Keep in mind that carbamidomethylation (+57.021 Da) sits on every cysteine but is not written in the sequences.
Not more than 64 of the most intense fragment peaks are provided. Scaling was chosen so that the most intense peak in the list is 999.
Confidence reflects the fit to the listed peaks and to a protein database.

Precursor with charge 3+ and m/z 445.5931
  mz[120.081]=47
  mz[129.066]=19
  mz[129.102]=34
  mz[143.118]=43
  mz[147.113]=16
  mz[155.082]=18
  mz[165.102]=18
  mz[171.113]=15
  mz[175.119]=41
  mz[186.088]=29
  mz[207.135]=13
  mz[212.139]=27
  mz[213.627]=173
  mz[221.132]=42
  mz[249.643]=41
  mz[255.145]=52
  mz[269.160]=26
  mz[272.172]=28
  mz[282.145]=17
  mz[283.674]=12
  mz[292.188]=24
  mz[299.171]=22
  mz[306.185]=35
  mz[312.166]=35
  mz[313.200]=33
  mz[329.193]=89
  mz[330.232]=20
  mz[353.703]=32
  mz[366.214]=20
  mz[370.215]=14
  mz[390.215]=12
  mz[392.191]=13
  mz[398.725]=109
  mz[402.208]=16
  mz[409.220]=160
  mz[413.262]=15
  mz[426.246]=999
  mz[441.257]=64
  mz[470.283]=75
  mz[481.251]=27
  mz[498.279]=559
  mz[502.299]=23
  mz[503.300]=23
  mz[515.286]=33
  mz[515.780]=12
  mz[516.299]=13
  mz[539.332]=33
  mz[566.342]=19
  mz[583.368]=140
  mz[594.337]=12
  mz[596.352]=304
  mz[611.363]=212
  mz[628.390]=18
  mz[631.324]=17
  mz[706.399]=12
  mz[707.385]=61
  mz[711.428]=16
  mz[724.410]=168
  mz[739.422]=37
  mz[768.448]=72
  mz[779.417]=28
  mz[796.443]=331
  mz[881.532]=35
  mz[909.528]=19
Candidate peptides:
* RGVQGLQGLPGPR: high
Modified residues: none | Intensity explained: 89% | Residues whose order the peaks leave open: R1-V3
Peak annotations: 143.12 is int GL-CO, 155.08 is int PG, 165.10 is y3(2+), 171.11 is int GL, 175.12 is y1, 186.09 is int QG, 213.63 is y4(2+), 221.13 is b4(2+), 249.64 is b5(2+), 255.15 is y2-NH3, 272.17 is y2, 299.17 is int QGL, 306.19 is b6(2+), 312.17 is y3-NH3, 313.20 is b3, 329.19 is y3, 370.22 is b7(2+), 390.22 is b8-NH3(2+), 398.73 is b8(2+), 409.22 is y4-NH3, 413.26 is a4, 426.25 is y4, 441.26 is b4, 470.28 is a5, 481.25 is b5-NH3, 498.28 is b5, 539.33 is y5, 583.37 is a6, 594.34 is b6-NH3, 596.35 is y6, 611.36 is b6, 707.39 is y7-NH3, 711.43 is a7, 724.41 is y7, 739.42 is b7, 768.45 is a8, 779.42 is b8-NH3, 796.44 is b8, 881.53 is a9, 909.53 is b9

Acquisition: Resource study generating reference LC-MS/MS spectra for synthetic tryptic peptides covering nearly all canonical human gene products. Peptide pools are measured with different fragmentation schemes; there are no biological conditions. The sample: run type: standard. Fragmentation | HCD. No biological sample was used; the peptides were synthesised.